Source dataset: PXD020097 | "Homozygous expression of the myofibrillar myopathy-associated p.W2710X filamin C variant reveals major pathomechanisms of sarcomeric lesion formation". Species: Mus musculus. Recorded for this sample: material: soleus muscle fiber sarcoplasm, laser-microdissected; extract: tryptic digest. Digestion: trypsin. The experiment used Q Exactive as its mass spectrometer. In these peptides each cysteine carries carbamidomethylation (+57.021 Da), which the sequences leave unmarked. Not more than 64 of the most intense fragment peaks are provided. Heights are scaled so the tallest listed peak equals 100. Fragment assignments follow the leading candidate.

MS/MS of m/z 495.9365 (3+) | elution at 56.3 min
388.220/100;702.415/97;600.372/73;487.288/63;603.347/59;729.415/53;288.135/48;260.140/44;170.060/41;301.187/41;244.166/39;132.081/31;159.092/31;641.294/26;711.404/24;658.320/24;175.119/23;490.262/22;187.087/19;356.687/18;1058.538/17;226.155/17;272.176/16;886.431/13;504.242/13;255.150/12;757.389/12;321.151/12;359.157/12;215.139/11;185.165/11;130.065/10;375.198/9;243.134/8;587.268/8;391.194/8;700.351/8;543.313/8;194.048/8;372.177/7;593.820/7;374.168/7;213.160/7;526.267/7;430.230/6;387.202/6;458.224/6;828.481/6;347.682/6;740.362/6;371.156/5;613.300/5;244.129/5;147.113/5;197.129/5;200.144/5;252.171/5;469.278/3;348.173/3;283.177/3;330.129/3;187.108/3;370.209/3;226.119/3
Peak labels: 147.11 is y1 +K, 244.17 is y2 +P, 301.19 is y3 +G, 388.22 is y4 +S, 487.29 is y5 +V, 600.37 is y6 +L, 729.42 is y7 +E, 828.48 is y8 +V, 1058.54 is y10 +DD, 593.82 is y11 2+ +K, 658.32 is b5, 757.39 is b6 +V, 886.43 is b7 +E, 226.16 is y2-H2O, 283.18 is y3-H2O, 370.21 is y4-H2O, 469.28 is y5-H2O, 711.40 is y7-H2O, 526.27 is b4-NH3, 641.29 is b5-NH3, 321.15 is b5-NH3 2+, 740.36 is b6-NH3, 272.18 is a2, 490.26 is parent-NH3 3+, 185.17 is internal LV-CO, 187.11 is internal VS, 213.16 is internal LV, 215.14 is internal EL-CO, 243.13 is internal EL, 244.13 is internal KD, 330.13 is internal DDV, 359.16 is internal KDD, 458.22 is internal KDDV, 159.09 is immonium W
What it could be:
1. WLKDDVELVSGPK	99%
Chemical formula: C68H108N16O21
Calculated mass: 1484.7875 Da
Precursor error: +0.1 ppm
Backbone bonds with an ion: 10 of 12
Organism: Mus musculus
Order taken from the database: W1-L2
Further peaks fit a co-eluting peptide: TWVLVTDR, charge 2, m/z 495.28; its peaks: 175.12 is y1, 288.14 is b2, 387.20 is b3, 391.19 is y3, 603.35 is y5, 702.42 is y6